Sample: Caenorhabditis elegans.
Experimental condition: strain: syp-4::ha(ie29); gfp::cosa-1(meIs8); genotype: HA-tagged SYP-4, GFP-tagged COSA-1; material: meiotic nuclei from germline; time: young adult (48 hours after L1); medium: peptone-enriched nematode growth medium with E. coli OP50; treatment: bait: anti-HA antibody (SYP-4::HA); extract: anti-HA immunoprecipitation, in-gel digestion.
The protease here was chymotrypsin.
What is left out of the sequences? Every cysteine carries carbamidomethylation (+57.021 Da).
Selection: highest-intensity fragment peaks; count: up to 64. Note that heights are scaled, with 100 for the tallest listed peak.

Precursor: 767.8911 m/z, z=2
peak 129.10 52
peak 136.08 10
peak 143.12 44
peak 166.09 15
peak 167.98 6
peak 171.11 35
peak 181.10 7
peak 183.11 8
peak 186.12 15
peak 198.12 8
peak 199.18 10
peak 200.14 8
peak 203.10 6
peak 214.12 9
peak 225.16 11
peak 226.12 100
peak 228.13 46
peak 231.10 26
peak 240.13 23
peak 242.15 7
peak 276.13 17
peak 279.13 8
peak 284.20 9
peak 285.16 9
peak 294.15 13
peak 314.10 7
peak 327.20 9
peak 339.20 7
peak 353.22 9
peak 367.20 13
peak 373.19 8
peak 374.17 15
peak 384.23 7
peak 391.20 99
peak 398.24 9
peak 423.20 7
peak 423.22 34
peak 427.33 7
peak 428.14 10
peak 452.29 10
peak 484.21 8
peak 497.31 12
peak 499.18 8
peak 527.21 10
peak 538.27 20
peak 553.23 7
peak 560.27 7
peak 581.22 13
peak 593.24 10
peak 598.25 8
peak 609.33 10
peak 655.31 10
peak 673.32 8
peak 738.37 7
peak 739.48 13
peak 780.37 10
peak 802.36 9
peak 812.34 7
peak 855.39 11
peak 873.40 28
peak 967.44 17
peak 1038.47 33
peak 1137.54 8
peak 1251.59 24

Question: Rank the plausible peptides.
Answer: GILNVANDESVKEF, near certain

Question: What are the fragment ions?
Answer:
143.12  a2
166.09  y1
171.11  b2
284.20  b3
285.16  int(NVA)
327.20  int(LNV)
398.24  b4
423.22  y3
497.31  b5
560.27  y10-H2O++
609.33  y5
738.37  y6
967.44  y8
1038.47  y9
1137.54  y10
1251.59  y11

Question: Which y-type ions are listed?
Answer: y1, y3, y5, y6, y8, y9, y10 and y11.